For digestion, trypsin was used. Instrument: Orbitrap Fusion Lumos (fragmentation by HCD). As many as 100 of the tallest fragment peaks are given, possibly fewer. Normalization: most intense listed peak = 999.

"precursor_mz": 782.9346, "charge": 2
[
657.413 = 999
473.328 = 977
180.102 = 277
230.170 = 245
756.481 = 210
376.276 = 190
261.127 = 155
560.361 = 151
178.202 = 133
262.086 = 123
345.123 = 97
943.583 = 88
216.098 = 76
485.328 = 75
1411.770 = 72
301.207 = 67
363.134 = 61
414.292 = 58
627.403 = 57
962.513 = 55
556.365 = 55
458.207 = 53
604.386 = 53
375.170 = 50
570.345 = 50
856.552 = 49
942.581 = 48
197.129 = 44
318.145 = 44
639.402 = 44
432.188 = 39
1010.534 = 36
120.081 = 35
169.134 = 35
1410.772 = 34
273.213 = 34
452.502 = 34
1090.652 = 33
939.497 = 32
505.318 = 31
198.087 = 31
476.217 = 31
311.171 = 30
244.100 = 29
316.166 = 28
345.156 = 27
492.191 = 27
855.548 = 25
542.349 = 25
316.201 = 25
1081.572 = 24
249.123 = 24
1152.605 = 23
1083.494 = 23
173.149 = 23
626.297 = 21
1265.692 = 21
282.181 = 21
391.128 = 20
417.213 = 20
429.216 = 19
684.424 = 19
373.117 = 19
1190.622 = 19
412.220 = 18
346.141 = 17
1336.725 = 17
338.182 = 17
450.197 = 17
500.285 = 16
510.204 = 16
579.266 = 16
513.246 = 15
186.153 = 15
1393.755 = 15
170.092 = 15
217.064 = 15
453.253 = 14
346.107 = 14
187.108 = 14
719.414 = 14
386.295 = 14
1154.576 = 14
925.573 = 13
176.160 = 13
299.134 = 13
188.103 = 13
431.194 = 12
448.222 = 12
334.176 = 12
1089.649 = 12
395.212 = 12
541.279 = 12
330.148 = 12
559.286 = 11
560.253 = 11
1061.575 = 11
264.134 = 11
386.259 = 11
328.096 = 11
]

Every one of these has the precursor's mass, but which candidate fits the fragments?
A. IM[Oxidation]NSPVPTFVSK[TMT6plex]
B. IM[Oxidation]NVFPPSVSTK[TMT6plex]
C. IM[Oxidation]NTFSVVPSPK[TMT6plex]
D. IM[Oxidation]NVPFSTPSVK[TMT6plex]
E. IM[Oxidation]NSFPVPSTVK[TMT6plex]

Option C, IM[Oxidation]NTFSVVPSPK[TMT6plex].

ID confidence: 0.99
Peak assignments: y(1) = 376.28, y(2) = 473.33, y(3) = 560.36, y(4) = 657.41, y(5) = 756.48, y(6) = 855.55, y(7) = 942.58, y(8) = 1089.65, b(2) = 261.13, b(3) = 375.17, b(4) = 476.22, y(3)-H2O = 542.35, y(4)-H2O = 639.40, b(2)-CH4SO = 197.13, b(3)-CH4SO = 311.17, b(4)-CH4SO = 412.22, b(4)-H2O = 458.21, b(5)-CH4SO = 559.29, a(4) = 448.22, int(SV) = 187.11, int(NT-CO) = 188.10, int(NT-H2O) = 198.09, int(NT) = 216.10, int(TF) = 249.12, int(M[Oxidation]N) = 262.09, int(FSV-H2O) = 316.17, int(FSV) = 334.18, int(M[Oxidation]NT-H2O) = 345.12, int(M[Oxidation]NT) = 363.13, int(NTFS) = 450.20, int(M[Oxidation]NTF) = 510.20, immonium F = 120.08, whole tag = 230.17